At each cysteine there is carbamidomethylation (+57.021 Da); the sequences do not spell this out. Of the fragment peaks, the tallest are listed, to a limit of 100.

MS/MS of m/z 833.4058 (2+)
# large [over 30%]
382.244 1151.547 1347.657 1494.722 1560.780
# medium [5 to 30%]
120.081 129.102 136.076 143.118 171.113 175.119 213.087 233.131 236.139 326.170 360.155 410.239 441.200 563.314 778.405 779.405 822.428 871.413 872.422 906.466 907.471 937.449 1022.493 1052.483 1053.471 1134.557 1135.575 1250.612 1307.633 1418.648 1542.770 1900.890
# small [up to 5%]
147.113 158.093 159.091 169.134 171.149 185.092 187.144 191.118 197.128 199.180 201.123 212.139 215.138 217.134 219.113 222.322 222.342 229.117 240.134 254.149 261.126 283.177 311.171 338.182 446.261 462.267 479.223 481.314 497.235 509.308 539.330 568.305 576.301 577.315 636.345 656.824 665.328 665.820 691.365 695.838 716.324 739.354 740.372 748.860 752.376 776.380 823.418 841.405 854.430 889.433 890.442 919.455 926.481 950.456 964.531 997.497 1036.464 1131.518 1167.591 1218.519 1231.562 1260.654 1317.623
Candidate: NLMGVVDDWNALYR
Probability: 99%
Could also be: -
Calculated mass: 1664.7981 Da
Precursor mass error: -0.6 ppm
Explained intensity: 20%
Source protein: S-adenosyl-L-methionine-dependent methyltransferase (SMACR_12884, A0A8S8ZBU3)
Protein positions: 202-215
Species: Sordaria macrospora
Peak assignments: 136.076: imm. Y | 158.093: y1-NH3+ | 159.091: imm. W | 175.119: y1+ | 338.182: y2+ | 636.345: y5+ | 776.380: y13++ | 822.428: y6+ | 937.449: y7+ | 1052.483: y8+ | 1151.547: y9+ | 1250.612: y10+ | 1307.633: y11+

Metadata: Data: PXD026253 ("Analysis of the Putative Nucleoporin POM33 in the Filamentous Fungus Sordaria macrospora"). The sample derives from Sordaria macrospora. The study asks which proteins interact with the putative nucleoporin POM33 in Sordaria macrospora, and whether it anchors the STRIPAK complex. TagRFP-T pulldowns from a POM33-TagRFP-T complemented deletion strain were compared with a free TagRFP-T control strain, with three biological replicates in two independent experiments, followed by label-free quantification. Sample details: material: mycelium; medium: biomalt maize medium (BMM), liquid; time: 3 days growth; extract: anti-TagRFP-T pulldown, in-gel tryptic digest. Proteolysis was carried out with trypsin. Tandem mass spectra were obtained on Q Exactive HF. Fragment m/z values are singly charged equivalents where a charge could be assigned, and as recorded otherwise.